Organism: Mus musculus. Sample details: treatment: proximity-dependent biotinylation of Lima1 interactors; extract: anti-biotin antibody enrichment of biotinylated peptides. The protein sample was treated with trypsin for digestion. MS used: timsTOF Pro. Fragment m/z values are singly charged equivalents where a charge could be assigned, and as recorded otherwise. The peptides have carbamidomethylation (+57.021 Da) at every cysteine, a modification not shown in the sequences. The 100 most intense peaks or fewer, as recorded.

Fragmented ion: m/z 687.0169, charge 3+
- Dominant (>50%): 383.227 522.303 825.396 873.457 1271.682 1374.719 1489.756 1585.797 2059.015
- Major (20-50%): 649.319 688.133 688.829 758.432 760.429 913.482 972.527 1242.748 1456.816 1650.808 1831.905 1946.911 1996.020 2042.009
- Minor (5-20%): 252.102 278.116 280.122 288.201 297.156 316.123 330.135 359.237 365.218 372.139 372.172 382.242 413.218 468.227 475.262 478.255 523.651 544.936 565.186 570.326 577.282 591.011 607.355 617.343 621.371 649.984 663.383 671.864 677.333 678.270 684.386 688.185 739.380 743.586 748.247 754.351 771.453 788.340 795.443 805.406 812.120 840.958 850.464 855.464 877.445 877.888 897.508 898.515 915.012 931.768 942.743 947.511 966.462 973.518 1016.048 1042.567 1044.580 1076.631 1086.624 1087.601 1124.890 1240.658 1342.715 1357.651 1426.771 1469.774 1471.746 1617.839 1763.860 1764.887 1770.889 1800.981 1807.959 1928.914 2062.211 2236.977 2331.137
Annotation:
288.201: y2
359.237: y3
522.303: y4
621.371: y5
758.432: y6
873.457: y7
972.527: y8
1271.682: y10
1342.715: y11
671.864: y11++
1489.756: y12
825.396: y13++
1831.905: y15
649.319: y16+++
297.156: b3
788.340: b7
478.255: y8-NH3++
1471.746: y12-H2O
1585.797: y13-CH4SO
1928.914: y16-NH3
877.888: b15-NH3++
2059.015: precursor
565.186: int. CM[+15.9949]AW
Matches:
1. LNS[-18.0106]LCM[+15.9949]AWLVDHVYAIR - 85%
Measured neutral mass: 2058.029 Da; Order not fixed by the main ion series: W8-L9, I16-R17